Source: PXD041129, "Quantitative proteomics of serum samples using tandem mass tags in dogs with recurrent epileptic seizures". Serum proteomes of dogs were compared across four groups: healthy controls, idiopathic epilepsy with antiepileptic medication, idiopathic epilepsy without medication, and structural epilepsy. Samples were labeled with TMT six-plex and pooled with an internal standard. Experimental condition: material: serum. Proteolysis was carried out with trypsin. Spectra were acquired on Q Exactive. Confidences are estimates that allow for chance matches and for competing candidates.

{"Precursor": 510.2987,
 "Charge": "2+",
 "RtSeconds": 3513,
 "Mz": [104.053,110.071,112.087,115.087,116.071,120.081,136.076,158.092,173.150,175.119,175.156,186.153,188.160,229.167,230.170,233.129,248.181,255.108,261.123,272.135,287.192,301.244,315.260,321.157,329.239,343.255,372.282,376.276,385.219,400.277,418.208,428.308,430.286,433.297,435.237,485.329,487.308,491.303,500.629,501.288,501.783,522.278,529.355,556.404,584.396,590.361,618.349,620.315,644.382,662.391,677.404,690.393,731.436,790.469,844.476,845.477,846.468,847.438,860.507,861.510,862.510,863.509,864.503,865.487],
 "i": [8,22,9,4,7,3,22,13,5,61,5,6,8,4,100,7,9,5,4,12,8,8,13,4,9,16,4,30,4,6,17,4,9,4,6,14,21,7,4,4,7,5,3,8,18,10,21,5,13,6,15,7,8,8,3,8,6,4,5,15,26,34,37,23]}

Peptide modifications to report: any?
Yes, the peptide bears a TMT 6/10/11-plex tag on the N-terminus.

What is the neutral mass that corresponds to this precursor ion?
1018.583 Da, found by subtracting 1.00728 from the m/z and multiplying the difference by 2.

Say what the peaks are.
175.119 y1
620.315 y5
287.192 b1
400.277 b2
487.308 b3
618.349 b4
731.436 b5
845.477 b6
158.092 y1-NH3
272.135 y2-NH3
385.219 y3-NH3
372.282 a2
501.288 parent-H2O++
501.783 parent-NH3++
104.053 imm M
112.087 imm R-NH3
230.170 cleaved tag

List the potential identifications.
[+229.1629]-GISMLNR, 99%

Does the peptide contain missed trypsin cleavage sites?
None present.